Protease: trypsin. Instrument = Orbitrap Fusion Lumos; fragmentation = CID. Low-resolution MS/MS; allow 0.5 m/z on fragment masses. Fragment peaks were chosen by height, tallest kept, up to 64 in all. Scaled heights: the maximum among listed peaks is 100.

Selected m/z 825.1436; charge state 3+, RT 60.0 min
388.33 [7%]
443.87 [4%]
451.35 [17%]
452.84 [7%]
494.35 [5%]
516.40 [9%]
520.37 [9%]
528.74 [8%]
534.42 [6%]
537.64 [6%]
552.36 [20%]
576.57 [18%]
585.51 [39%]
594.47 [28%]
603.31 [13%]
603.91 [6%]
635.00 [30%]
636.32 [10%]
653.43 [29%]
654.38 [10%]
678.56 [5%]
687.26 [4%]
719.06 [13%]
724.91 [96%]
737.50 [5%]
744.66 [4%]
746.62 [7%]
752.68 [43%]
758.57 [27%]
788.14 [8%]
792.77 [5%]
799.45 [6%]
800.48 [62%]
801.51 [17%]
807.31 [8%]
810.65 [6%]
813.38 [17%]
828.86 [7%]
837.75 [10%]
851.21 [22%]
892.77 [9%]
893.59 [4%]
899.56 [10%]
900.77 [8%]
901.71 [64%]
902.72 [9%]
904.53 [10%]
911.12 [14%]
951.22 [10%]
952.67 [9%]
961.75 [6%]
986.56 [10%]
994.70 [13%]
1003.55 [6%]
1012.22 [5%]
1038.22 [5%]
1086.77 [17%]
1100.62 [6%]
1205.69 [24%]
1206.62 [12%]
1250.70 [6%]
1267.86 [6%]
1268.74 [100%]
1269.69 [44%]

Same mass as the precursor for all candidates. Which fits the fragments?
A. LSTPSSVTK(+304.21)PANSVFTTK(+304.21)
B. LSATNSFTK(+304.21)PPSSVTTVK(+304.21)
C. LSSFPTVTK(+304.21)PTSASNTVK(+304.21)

LSTPSSVTK(+304.21)PANSVFTTK(+304.21), option A. Count the b and y ions that match: 24 for A, 5 for B and 2 for C.

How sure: 99%
Fragment matches: y_1 451.35, y_2-H2O 534.42, y_2 552.36, b_9-H2O²⁺ 594.47, b_9²⁺ 603.31, y_9²⁺ 635.00, y_3-NH3 636.32, y_3 653.43, b_11-H2O²⁺ 678.56, y_15³⁺ 724.91, b_12²⁺ 744.66, y_16³⁺ 758.57, b_13²⁺ 788.14, y_4 800.48, y_4+i 801.51, b_14²⁺ 837.75, y_10²⁺ 851.21, y_11-H2O²⁺ 892.77, y_5 899.56, y_11²⁺ 901.71, b_15²⁺ 911.12, y_12²⁺ 951.22, b_16-H2O²⁺ 952.67, b_16²⁺ 961.75, y_6 986.56, y_13²⁺ 994.70, b_17²⁺ 1012.22, y_14²⁺ 1038.22, y_15²⁺ 1086.77, y_7 1100.62, b_9 1205.69, b_9+i 1206.62, y_9-H2O 1250.70, y_9 1268.74, y_9+i 1269.69